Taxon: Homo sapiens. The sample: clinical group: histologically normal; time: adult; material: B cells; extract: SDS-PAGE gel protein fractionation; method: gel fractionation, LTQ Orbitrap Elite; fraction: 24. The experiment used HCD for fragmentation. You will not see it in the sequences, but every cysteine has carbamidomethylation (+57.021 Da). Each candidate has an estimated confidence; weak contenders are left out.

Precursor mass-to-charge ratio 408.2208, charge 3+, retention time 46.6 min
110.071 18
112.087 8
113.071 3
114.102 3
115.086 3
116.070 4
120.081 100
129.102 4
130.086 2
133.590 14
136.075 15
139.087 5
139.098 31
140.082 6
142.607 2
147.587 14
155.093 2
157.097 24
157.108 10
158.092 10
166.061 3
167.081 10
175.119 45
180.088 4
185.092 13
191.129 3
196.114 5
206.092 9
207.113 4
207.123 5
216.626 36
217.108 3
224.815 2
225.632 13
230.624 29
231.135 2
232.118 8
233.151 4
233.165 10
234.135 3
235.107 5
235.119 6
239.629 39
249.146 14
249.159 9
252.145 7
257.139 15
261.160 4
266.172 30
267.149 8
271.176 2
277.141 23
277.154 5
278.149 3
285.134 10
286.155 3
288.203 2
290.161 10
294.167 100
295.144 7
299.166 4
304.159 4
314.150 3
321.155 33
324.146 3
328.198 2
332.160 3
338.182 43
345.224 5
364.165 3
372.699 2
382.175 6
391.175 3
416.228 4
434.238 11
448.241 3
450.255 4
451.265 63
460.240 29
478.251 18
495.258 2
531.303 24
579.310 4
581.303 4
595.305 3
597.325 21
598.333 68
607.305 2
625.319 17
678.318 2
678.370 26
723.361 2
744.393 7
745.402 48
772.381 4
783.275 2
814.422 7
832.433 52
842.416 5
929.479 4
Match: RHPSFFLYR
Assignment confidence: almost certain
Other contenders: -
Modifications: none | Theoretical neutral mass: 1221.6407 Da | Share of listed intensity explained: 76% | Bond coverage: 7 of 8 | Residues the ladder does not order: R1-H2
What each peak is: H immonium (110.071); R-NH3 immonium (112.087); F immonium (120.081); Y immonium (136.075); b2++ (147.587); int. PS-CO (157.097); y1-H2O+ (157.108); y1-NH3+ (158.092); int. PS-H2O (167.081); y1+ (175.119); int. PS (185.092); b3++ (196.114); int. SF-CO (207.113); int. HP-CO (207.123); b4-H2O++ (230.624); int. FL-CO (233.165); int. SF (235.107); int. HP (235.119); b4++ (239.629); int. LY-CO (249.159); int. FL (261.160); a2+ (266.172); int. FF-CO (267.149); b2-NH3+ (277.141); int. LY (277.154); y6+++ (278.149); b2+ (294.167); int. FF (295.144); b5-H2O++ (304.159); int. PSF-H2O (314.150); y2-NH3+ (321.155); int. PSF (332.160); y2+ (338.182); int. SFF-H2O (364.165); int. SFF (382.175); y3-NH3+ (434.238); a4+ (450.255); y3+ (451.265); b4-H2O+ (460.240); b4+ (478.251); int. SFFL (495.258); y4-NH3+ (581.303); a5+ (597.325); y4+ (598.333); b5-H2O+ (607.305); b5+ (625.319); a6+ (744.393); y5+ (745.402); b6+ (772.381); y6-H2O+ (814.422); y6+ (832.433); y7+ (929.479)